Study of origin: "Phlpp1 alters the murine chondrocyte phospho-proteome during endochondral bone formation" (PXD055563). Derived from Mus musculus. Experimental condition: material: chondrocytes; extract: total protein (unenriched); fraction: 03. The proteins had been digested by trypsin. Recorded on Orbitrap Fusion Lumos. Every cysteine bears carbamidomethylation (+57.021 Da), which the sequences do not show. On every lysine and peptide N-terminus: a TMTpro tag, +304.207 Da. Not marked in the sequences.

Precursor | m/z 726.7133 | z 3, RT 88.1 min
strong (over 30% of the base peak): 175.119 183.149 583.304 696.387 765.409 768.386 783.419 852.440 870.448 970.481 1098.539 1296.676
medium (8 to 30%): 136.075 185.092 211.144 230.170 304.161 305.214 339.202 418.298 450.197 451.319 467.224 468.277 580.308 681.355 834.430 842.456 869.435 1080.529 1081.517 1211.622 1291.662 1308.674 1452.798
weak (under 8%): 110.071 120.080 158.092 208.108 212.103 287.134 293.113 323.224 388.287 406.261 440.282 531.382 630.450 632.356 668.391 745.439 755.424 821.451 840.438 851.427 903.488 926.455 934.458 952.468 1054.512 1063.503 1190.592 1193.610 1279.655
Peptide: YDLSSPIQTTSTLYER 99%
Chemical formula: C90[13C]7H153N21[15N]2O33
Calculated mass: 2177.1177 Da
Precursor error: +0.2 ppm
Explained intensity: 77%
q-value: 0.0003
Observed mass: 2177.118 Da
Residues whose order the peaks leave open: none
Fragment assignments: {"175.12": "y1", "304.16": "y2", "467.22": "y3", "580.31": "y4", "681.36": "y5", "768.39": "y6", "869.44": "y7", "970.48": "y8", "1098.54": "y9", "1211.62": "y10", "1308.67": "y11", "468.28": "b1", "583.30": "b2", "696.39": "b3", "783.42": "b4", "870.45": "b5", "158.09": "y1-NH3", "287.13": "y2-NH3", "450.20": "y3-NH3", "851.43": "y7-H2O", "952.47": "y8-H2O", "1080.53": "y9-H2O", "1081.52": "y9-NH3", "1193.61": "y10-H2O", "765.41": "b4-H2O", "852.44": "b5-H2O", "440.28": "a1", "668.39": "a3", "755.42": "a4", "842.46": "a5", "183.15": "internal PI-CO", "185.09": "internal SP", "211.14": "internal PI", "293.11": "internal YE", "339.20": "internal PIQ", "136.08": "Imm-Y", "305.21": "whole tag"}